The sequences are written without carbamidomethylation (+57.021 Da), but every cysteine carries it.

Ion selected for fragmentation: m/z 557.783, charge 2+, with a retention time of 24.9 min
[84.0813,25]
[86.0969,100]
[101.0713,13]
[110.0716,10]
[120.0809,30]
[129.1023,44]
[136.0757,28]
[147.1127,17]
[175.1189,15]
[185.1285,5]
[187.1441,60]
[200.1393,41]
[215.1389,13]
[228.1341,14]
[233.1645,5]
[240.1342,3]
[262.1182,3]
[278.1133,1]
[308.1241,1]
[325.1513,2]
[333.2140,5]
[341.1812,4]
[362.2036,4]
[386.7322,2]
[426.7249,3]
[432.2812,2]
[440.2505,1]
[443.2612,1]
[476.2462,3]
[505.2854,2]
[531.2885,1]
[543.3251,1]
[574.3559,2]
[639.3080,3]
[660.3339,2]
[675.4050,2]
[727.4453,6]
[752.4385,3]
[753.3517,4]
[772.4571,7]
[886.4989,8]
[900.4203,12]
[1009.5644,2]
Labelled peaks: y1 +K at 147.1127; y7 at 900.4203; b2 +TI at 215.1389; b3 +F at 362.2036; b4 +N at 476.2462; b5 +Y at 639.3080; b6 +N at 753.3517; y1-H2O at 129.1023; a2 at 187.1441; internal FN at 262.1182; internal NY at 278.1133; immonium K-NH3 at 84.0813; immonium L/I at 86.0969; immonium Q at 101.0713; immonium F at 120.0809; immonium Y at 136.0757
Assignment: TIFNYNSQK - 0.99
Modified residues: none
Molecular formula: C50H75N13O16
Intensity explained: 70%
Bonds covered: 6 of 8
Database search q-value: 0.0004
Precursor neutral mass: 1113.551 Da
Order not fixed by the main ion series: T1-I2, S7-Q8

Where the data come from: For digestion, trypsin was used. The data come from Q Exactive HF.